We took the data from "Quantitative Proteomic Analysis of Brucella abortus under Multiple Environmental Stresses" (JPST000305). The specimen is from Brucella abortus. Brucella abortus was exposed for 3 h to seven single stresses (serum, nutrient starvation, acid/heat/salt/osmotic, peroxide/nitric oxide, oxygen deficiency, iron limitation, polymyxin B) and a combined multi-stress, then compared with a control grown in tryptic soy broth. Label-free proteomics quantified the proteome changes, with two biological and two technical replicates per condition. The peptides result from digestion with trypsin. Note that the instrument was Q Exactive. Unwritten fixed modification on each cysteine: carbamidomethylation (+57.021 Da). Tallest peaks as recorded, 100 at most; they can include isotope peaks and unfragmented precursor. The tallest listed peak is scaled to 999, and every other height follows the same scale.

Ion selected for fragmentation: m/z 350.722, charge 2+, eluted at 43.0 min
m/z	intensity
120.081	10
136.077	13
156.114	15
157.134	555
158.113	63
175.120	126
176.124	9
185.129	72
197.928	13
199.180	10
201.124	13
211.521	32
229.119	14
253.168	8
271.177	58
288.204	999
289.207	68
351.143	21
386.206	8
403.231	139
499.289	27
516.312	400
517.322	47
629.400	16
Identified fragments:
516.31	y6
185.13	b2
499.29	y6-NH3
157.13	a2
First choice: LAAAGIGK
Probability correct: 60%